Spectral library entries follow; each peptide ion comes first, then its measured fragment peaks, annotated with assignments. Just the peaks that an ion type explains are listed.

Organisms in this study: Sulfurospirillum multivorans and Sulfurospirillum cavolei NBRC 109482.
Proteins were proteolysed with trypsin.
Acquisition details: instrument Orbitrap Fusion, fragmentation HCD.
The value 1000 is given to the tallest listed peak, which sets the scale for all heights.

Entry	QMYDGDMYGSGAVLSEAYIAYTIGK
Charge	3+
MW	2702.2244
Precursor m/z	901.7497
|n|Product m/z|I|annotation|
|-----|-----|-----|-----|
|1|129.1023|528|y(1)-H2O|
|2|130.0863|175|y(1)-NH3|
|3|136.0757|1000|imm(Y)|
|4|147.1127|314|y(1)|
|5|201.1232|279|y(4)-NH3 2+|
|6|204.1341|453|y(2)|
|7|317.2185|177|y(3)|
|8|418.2663|456|y(4)|
|9|581.3300|362|y(5)|
|10|652.3667|617|y(6)|
|11|693.2191|196|b(6)-NH3|
|12|765.4515|491|y(7)|
|13|841.2880|200|b(7)|
|14|928.5132|531|y(8)|
|15|999.5527|442|y(9)|
|16|1004.3517|183|b(8)|
|17|1128.5931|286|y(10)|
|18|1215.6252|652|y(11)|
|19|1276.4602|237|b(12)|
|20|1328.7124|326|y(12)|
|21|1375.5327|203|b(13)|
ID confidence: confident

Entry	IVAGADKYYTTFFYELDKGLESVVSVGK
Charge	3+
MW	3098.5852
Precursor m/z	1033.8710
|n|Product m/z|I|annotation|
|-----|-----|-----|-----|
|1|120.0808|519|imm(F)|
|2|129.1023|744|y(1)-H2O|
|3|136.0757|379|imm(Y)|
|4|147.1129|344|y(1)|
|5|185.1649|718|a(2)|
|6|186.1237|205|y(2)-H2O|
|7|204.1343|1000|y(2)|
|8|213.1598|596|b(2)|
|9|303.2026|359|y(3)|
|10|315.1301|232|AGAD internal|
|11|390.2347|852|y(4)|
|12|489.3033|260|y(5)|
|13|551.8276|385|y(11) 2+|
|14|675.4046|189|y(7)|
|15|804.4480|246|y(8)|
|16|818.4427|220|b(8)|
|17|939.4708|192|y(25) 3+|
|18|963.1526|583|y(26) 3+|
|19|974.5527|818|y(10)|
|20|981.5043|202|b(9)|
|21|996.1760|232|y(27) 3+|
|22|1102.6486|222|y(11)|
|23|1141.5887|207|y(20) 2+|
|24|1217.6744|282|y(12)|
|25|1223.1171|332|y(21) 2+|
|26|1248.1173|199|b(22)-NH3 2+|
|27|1344.6786|218|y(23) 2+|
|28|1444.2252|334|y(26) 2+|
|29|1444.7264|689|y(26) 2+ iso1|
ID confidence: confident

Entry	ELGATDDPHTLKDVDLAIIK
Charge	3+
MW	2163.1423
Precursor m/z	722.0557
|n|Product m/z|I|annotation|
|-----|-----|-----|-----|
|1|129.1024|151|y(1)-H2O|
|2|147.1130|190|y(1)|
|3|215.1391|1000|a(2)|
|4|225.1235|359|b(2)-H2O|
|5|235.1191|154|PH internal|
|6|243.1341|158|b(2)|
|7|260.1970|254|y(2)|
|8|282.1450|181|b(3)-H2O|
|9|300.1555|107|b(3)|
|10|353.1821|113|b(4)-H2O|
|11|373.2811|88|y(3)|
|12|454.2301|108|b(5)-H2O|
|13|557.4030|162|y(5)|
|14|683.4099|88|y(12) 2+|
|15|731.9365|997|y(13) 2+|
|16|789.4501|134|y(14) 2+|
|17|846.9638|235|y(15) 2+|
|18|886.5265|132|y(8)|
|19|897.4876|516|y(16) 2+|
|20|933.0062|91|y(17) 2+|
|21|952.5117|102|y(18)-H2O 2+|
|22|961.5168|647|y(18) 2+|
|23|1014.6206|104|y(9)|
|24|1228.7534|96|y(11)|
ID confidence: confident